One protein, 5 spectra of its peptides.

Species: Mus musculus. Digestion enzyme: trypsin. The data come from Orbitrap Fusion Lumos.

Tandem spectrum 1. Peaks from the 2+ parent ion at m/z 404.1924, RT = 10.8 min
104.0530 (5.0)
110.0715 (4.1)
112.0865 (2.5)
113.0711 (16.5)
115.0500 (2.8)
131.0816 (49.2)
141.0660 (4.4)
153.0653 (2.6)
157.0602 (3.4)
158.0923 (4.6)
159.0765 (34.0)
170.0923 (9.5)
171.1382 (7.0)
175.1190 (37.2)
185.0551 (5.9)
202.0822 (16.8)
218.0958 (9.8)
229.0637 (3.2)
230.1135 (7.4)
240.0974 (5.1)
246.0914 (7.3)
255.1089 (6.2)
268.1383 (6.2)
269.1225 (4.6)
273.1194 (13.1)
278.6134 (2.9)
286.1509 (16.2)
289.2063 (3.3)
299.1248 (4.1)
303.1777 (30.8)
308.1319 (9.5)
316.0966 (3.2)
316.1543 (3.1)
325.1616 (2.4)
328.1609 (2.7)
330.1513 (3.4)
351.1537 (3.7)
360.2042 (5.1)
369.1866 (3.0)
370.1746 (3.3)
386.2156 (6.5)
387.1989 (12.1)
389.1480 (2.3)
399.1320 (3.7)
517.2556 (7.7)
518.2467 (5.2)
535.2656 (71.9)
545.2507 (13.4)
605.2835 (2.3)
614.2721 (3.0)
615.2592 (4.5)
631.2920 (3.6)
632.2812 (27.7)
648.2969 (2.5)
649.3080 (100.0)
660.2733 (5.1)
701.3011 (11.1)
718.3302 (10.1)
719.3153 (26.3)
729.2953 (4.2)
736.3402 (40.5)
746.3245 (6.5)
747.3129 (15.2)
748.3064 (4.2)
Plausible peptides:
- ASNMTQR - 0.90
Peak identities:
104.0530 → M immonium
112.0865 → R-NH3 immonium
131.0816 → a2+
141.0660 → b2-H2O+
158.0923 → y1-NH3+
159.0765 → b2+
175.1190 → y1+
202.0822 → internal-SN
218.0958 → internal-NM-CO
230.1135 → internal-TQ
246.0914 → internal-NM
255.1089 → b3-H2O+
268.1383 → y4++
273.1194 → b3+
286.1509 → y2-NH3+
303.1777 → y2+
316.1543 → y5-H2O++
325.1616 → y5++
386.2156 → y3-H2O+
387.1989 → y3-NH3+
517.2556 → y4-H2O+
535.2656 → y4+
615.2592 → b6-H2O+
631.2920 → y5-H2O+
632.2812 → y5-NH3+
649.3080 → y5+
718.3302 → y6-H2O+
719.3153 → y6-NH3+
736.3402 → y6+

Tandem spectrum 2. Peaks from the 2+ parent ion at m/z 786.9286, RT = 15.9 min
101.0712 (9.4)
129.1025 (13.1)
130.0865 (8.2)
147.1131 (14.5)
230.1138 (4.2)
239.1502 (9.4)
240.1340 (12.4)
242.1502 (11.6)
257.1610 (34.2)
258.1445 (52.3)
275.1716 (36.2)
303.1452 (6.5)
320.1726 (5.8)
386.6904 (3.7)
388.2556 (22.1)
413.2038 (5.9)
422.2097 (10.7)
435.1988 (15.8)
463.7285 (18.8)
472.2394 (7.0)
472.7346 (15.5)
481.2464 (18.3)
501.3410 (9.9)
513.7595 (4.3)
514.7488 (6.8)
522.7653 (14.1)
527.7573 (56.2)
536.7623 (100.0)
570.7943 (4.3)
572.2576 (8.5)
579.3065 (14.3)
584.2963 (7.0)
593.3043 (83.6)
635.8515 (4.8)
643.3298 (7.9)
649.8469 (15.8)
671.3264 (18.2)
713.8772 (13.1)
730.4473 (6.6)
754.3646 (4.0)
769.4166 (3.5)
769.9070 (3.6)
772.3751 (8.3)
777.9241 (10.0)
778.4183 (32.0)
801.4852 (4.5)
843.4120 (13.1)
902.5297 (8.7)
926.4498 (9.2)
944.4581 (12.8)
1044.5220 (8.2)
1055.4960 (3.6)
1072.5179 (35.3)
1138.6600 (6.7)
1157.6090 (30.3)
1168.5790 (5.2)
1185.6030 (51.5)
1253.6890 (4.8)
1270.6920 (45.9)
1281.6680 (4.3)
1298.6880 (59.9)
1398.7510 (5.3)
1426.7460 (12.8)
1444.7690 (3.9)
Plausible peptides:
- YRDHVTATQLIQK - 0.99
Peak identities:
101.0712 → Q immonium
129.1025 → y1-H2O+
130.0865 → y1-NH3+
147.1131 → y1+
230.1138 → internal-TQ
242.1502 → internal-QL
257.1610 → y2-H2O+
258.1445 → y2-NH3+
275.1716 → y2+
303.1452 → b2-NH3+
320.1726 → b2+
386.6904 → b6++
388.2556 → y3+
413.2038 → b7-H2O++
422.2097 → b7++
435.1988 → b3+
463.7285 → b8-H2O++
472.7346 → b8++
501.3410 → y4+
527.7573 → b9-H2O++
536.7623 → b9++
572.2576 → b4+
584.2963 → b10-H2O++
593.3043 → b10++
643.3298 → a5+
649.8469 → b11++
671.3264 → b5+
713.8772 → b12++
730.4473 → y6+
754.3646 → b6-H2O+
772.3751 → b6+
777.9241 → prec-H2O++
778.4183 → prec-NH3++
801.4852 → y7+
843.4120 → b7+
902.5297 → y8+
926.4498 → b8-H2O+
944.4581 → b8+
1044.5220 → a9+
1055.4960 → b9-NH3+
1072.5179 → b9+
1138.6600 → y10+
1157.6090 → a10+
1168.5790 → b10-NH3+
1185.6030 → b10+
1253.6890 → y11+
1270.6920 → a11+
1281.6680 → b11-NH3+
1298.6880 → b11+
1398.7510 → a12+
1426.7460 → b12+

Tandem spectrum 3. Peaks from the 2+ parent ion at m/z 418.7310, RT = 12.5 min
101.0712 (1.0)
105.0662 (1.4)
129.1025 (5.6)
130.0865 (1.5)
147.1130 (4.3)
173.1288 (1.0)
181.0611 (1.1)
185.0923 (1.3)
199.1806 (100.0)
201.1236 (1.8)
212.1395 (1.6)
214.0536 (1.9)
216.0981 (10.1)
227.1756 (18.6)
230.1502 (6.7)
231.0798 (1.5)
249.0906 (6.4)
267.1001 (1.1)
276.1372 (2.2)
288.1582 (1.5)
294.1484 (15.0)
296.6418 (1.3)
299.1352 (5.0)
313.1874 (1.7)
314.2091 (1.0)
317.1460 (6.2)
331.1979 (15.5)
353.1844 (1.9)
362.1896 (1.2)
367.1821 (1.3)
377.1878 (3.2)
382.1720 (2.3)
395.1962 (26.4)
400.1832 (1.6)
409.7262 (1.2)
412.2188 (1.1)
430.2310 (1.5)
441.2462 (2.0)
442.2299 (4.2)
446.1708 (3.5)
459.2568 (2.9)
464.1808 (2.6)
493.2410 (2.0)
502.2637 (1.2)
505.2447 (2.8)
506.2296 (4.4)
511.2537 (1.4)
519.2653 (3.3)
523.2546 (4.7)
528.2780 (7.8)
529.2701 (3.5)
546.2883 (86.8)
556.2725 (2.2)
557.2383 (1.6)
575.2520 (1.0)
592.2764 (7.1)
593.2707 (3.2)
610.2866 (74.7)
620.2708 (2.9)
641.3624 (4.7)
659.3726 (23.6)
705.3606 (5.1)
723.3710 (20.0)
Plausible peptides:
- LLSQTM[Oxidation]K - 0.99
Peak identities:
101.0712 → Q immonium
129.1025 → y1-H2O+
130.0865 → y1-NH3+
147.1130 → y1+
173.1288 → internal-LS-CO
199.1806 → a2+
201.1236 → internal-LS
216.0981 → internal-SQ
227.1756 → b2+
230.1502 → y2-CH4SO+
231.0798 → internal-TM[Oxidation]-H2O
249.0906 → internal-TM[Oxidation]
276.1372 → y2-H2O+
294.1484 → y2+
296.6418 → y5-H2O++
299.1352 → internal-SQT-H2O
314.2091 → b3+
317.1460 → internal-SQT
331.1979 → y3-CH4SO+
353.1844 → y6-H2O++
362.1896 → y6++
377.1878 → y3-H2O+
395.1962 → y3+
409.7262 → prec-H2O++
430.2310 → internal-LSQT
459.2568 → y4-CH4SO+
464.1808 → internal-SQTM[Oxidation]
505.2447 → y4-H2O+
506.2296 → y4-NH3+
523.2546 → y4+
546.2883 → y5-CH4SO+
592.2764 → y5-H2O+
610.2866 → y5+
659.3726 → y6-CH4SO+
705.3606 → y6-H2O+
723.3710 → y6+

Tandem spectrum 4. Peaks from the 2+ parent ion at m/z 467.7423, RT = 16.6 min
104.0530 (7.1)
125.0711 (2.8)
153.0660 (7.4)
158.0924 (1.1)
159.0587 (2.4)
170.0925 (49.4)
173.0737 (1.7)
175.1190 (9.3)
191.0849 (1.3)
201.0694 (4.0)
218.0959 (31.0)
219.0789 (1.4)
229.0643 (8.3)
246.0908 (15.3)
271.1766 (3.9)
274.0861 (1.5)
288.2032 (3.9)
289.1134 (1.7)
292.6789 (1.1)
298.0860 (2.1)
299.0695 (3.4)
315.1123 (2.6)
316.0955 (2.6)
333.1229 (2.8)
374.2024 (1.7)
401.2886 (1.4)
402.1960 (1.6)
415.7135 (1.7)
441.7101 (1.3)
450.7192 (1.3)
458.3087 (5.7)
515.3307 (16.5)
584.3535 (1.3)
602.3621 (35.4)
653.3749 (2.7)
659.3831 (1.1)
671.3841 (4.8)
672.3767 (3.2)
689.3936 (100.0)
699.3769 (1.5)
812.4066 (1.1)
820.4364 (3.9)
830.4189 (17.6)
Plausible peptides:
- NMSSGGILR - 0.99
Peak identities:
104.0530 → M immonium
158.0924 → y1-NH3+
175.1190 → y1+
191.0849 → internal-MS-CO
201.0694 → internal-MS-H2O
218.0959 → a2+
219.0789 → internal-MS
229.0643 → b2-NH3+
246.0908 → b2+
271.1766 → y2-NH3+
288.2032 → y2+
289.1134 → internal-SSGG
292.6789 → y6-H2O++
315.1123 → b3-H2O+
316.0955 → b3-NH3+
333.1229 → b3+
401.2886 → y3+
458.3087 → y4+
515.3307 → y5+
584.3535 → y6-H2O+
602.3621 → y6+
671.3841 → y7-H2O+
689.3936 → y7+
820.4364 → y8+

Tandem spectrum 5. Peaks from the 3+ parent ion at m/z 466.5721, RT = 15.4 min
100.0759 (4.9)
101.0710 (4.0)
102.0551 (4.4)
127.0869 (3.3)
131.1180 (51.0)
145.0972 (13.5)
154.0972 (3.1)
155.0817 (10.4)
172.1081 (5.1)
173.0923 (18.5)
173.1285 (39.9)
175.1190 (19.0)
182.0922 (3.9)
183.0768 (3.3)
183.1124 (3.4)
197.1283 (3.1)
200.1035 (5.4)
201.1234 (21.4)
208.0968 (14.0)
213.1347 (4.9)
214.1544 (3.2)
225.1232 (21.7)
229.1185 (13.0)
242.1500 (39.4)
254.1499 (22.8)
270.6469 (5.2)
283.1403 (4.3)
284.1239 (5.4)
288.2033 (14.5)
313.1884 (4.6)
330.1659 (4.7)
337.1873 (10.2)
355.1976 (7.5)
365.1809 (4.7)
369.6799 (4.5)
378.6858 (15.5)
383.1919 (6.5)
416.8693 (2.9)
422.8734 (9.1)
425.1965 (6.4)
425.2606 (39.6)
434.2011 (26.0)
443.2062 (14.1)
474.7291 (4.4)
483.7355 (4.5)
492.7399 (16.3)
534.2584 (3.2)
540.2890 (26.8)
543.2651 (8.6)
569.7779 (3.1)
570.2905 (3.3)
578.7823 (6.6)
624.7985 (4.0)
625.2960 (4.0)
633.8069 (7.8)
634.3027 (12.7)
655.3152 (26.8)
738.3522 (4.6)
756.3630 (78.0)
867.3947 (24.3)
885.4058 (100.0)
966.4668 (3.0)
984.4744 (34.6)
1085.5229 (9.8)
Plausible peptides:
- LQATVETDDHIR - 0.99
Peak identities:
101.0710 → Q immonium
102.0551 → E immonium
145.0972 → internal-AT-CO
155.0817 → internal-AT-H2O
172.1081 → internal-QA-CO
173.0923 → internal-AT
173.1285 → internal-TV-CO
175.1190 → y1+
183.1124 → internal-TV-H2O
200.1035 → internal-QA
201.1234 → internal-TV
213.1347 → y3++
214.1544 → a2+
225.1232 → b2-NH3+
229.1185 → internal-VE
242.1500 → b2+
270.6469 → y4++
288.2033 → y2+
313.1884 → b3+
330.1659 → internal-TVE
369.6799 → y6-H2O++
378.6858 → y6++
425.2606 → y3+
434.2011 → y7-H2O++
443.2062 → y7++
483.7355 → y8-H2O++
492.7399 → y8++
534.2584 → y9-H2O++
540.2890 → y4+
543.2651 → y9++
569.7779 → y10-H2O++
578.7823 → y10++
633.8069 → y11-H2O++
634.3027 → y11-NH3++
655.3152 → y5+
738.3522 → y6-H2O+
756.3630 → y6+
867.3947 → y7-H2O+
885.4058 → y7+
966.4668 → y8-H2O+
984.4744 → y8+
1085.5229 → y9+

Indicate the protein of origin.
Lipopolysaccharide-responsive and beige-like anchor protein (Lrba, Q9ESE1).